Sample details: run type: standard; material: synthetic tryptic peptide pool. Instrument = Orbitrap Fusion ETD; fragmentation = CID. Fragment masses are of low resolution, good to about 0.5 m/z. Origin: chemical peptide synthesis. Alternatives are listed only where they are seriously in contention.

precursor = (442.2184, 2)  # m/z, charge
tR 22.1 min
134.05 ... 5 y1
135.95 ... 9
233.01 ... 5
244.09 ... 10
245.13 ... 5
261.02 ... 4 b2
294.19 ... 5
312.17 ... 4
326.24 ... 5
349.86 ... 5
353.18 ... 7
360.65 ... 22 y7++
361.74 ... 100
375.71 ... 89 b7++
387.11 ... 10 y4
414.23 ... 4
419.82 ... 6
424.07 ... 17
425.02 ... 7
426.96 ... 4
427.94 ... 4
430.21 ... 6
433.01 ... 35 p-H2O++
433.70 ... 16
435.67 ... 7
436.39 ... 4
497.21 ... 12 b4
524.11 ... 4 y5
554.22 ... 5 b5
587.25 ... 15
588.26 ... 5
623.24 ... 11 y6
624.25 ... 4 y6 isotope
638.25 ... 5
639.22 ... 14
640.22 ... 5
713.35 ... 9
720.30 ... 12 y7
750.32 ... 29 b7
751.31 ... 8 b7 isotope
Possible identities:
  YPVHGPVD: 99%
Modified residues: none | Error: -1.5 ppm | Termini: one end was not made by the enzyme | Residues whose order the peaks leave open: P6-V7